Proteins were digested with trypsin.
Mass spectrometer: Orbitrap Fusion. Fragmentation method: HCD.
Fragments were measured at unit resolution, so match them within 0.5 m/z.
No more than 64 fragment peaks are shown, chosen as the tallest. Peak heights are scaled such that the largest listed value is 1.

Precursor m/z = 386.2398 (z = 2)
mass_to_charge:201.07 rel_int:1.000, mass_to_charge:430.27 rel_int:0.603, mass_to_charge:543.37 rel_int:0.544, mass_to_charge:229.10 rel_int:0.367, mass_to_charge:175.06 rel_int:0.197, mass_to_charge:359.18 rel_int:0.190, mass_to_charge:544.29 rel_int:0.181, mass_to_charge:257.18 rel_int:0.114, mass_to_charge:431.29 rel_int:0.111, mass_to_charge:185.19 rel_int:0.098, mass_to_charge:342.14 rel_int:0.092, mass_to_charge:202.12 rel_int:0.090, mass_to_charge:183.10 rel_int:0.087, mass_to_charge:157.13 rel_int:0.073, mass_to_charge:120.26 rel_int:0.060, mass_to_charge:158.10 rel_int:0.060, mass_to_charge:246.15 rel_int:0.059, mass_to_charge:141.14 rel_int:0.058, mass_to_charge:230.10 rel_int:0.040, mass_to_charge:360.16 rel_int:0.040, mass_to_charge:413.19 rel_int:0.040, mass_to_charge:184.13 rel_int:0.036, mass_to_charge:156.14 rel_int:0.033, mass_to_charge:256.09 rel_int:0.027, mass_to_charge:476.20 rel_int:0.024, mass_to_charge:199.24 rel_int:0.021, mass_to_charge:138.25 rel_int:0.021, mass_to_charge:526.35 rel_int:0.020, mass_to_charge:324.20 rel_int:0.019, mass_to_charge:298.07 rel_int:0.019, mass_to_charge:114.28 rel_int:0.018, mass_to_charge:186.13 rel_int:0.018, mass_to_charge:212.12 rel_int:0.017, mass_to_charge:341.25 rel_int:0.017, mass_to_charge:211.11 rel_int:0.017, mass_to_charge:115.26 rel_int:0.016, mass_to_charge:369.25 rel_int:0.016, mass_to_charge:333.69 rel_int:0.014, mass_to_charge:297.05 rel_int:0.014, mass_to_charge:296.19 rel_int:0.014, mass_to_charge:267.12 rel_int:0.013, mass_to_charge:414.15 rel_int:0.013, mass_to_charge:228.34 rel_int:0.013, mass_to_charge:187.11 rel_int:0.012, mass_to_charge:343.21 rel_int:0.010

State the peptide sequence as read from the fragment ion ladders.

The precursor appears at m/z 386.2398 with charge 2+; its neutral mass is 770.465 Da.

y series, read from the C-terminus, beginning at water plus a proton (19.018):
y1 175.06: +156.04 = R
y2 246.15: +71.09 = A
y3 359.18: +113.03 = L/I
y4 430.27: +71.09 = A
y5 543.37: +113.10 = L/I
From the end of the y ladder to the whole peptide (MH+): 228.10 = maybe D + L/I, or E + V, or M + P, or N + N; order not shown

b series, N-terminal residue first, counted from a proton (1.007):
b2 229.10: +228.09 = maybe D + L/I, or E + V, or M + P, or N + N; order not shown
b3 342.14: +113.04 = L/I

The steps fix (228.09 Da)LALAR, where a mass stands for residues that they leave open. Mass does not tell L from I, so L stands for either.

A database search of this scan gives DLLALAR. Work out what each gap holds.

- DL: calculated 228.111, observed 228.09
Total: 770.465 Da calculated, 770.465 Da from the precursor.

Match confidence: very strong, 98%
Ion assignments: 157.13: y(1)-H2O+, 175.06: y(1)+, 201.07: a(2)+, 229.10: b(2)+, 246.15: y(2)+, 342.14: b(3)+, 359.18: y(3)+, 360.16: y(3)+ iso1, 430.27: y(4)+, 431.29: y(4)+ iso1, 543.37: y(5)+, 544.29: y(5)+ iso1